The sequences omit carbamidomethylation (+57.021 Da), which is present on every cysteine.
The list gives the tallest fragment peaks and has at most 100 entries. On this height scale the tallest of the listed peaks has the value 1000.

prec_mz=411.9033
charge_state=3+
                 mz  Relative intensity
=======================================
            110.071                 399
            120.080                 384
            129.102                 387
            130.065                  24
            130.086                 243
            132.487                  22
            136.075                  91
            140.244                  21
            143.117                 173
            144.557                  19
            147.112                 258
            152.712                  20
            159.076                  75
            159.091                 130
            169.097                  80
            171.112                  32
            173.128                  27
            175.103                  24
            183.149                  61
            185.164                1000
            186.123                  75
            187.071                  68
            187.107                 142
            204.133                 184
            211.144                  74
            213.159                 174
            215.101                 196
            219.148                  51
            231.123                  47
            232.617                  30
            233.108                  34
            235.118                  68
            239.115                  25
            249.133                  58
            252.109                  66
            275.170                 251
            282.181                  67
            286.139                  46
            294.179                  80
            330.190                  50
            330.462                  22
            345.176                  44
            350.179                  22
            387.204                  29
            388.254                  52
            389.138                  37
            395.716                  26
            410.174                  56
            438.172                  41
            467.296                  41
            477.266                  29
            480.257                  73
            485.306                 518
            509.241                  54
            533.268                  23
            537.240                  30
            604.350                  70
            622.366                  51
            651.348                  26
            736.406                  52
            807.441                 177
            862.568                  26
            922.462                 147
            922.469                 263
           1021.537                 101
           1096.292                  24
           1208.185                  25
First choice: VIVDANHPLAGK
Conf.: 0.99
Calculated monoisotopic mass: 1232.6877 Da
Matched intensity: 70%
Order not fixed by the main ion series: V1-I2
What each peak is:
147.112,y1+
204.133,y2+
275.170,y3+
388.254,y4+
485.306,y5+
622.366,y6+
736.406,y7+
807.441,y8+
922.469,y9+
1021.537,y10+
213.159,b2+
129.102,y1-H2O+
130.086,y1-NH3+
186.123,y2-H2O+
187.107,y2-NH3+
395.716,y8-NH3++
185.164,a2+
159.076,int(DA-CO)
183.149,int(PL-CO)
187.071,int(DA)
211.144,int(PL)
215.101,int(VD)
235.118,int(HP)
252.109,int(NH)
282.181,int(PLA)
286.139,int(VDA)
438.172,int(DANH)
110.071,Imm-H

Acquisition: The digesting enzyme was trypsin. Tandem mass spectra were obtained on Q Exactive. Multiply charged fragments may be listed at their singly charged m/z, since the data were charge-deconvoluted.